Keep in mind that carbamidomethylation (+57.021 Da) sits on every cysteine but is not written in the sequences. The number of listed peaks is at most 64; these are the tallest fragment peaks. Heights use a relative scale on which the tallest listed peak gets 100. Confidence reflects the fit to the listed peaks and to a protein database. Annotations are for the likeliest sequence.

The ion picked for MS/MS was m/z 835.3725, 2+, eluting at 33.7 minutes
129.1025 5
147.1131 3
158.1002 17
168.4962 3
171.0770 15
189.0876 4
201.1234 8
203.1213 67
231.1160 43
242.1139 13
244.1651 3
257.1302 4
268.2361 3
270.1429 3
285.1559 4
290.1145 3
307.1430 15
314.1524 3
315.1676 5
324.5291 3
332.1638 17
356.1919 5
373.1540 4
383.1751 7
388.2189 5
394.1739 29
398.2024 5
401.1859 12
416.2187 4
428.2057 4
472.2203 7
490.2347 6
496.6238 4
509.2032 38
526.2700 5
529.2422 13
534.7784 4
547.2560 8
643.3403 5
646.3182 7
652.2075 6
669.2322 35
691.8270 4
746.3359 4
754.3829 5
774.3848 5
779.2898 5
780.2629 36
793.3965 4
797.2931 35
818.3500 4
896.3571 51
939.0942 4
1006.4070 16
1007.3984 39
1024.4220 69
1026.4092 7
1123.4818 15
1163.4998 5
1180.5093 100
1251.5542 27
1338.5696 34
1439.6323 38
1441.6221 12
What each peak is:
- 129.10: y1-H2O
- 147.11: y1
- 171.08: internal TS-H2O
- 189.09: internal TS
- 201.12: internal VT
- 203.12: a2
- 231.12: b2
- 285.16: internal GVQ
- 290.11: y2-NH3
- 307.14: y2
- 314.15: b3-H2O
- 315.17: internal SAGV
- 332.16: b3
- 356.19: internal QVQ
- 394.17: y3
- 401.19: b4-H2O
- 472.22: b5-H2O
- 490.23: b5
- 509.20: y4
- 529.24: b6-H2O
- 547.26: b6
- 646.32: b7
- 652.21: y5-NH3
- 669.23: y5
- 774.38: b8
- 779.29: y6-H2O
- 780.26: y6-NH3
- 797.29: y6
- 896.36: y7
- 1006.41: y8-H2O
- 1007.40: y8-NH3
- 1024.42: y8
- 1123.48: y9
- 1163.50: y10-NH3
- 1180.51: y10
- 1251.55: y11
- 1338.57: y12
- 1439.63: y13
Putative peptide: MVTSAGVQVQCN[Deamidated]SCK
Posterior probability: 0.99
PTMs: deamidation on N12 | Chemical formula: C65H112N20O25S3 | Share of listed intensity explained: 86% | Protein: Zinc finger MYM-type protein 4 (ZMYM4, Q5VZL5) | Position in protein: 569-583 | Taxon: Homo sapiens | Observed mass: 1668.730 Da

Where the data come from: In terms of species, the sample is from Homo sapiens. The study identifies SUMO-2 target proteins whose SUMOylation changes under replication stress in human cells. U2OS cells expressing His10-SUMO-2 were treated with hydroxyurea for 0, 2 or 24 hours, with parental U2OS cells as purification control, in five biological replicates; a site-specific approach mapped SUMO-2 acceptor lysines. The sample: strain: U2OS; treatment: untreated; time: 0 h; extract: His10-SUMO-2 conjugate purification (denaturing). Enzyme used for proteolysis: trypsin. Fragmentation technique: HCD.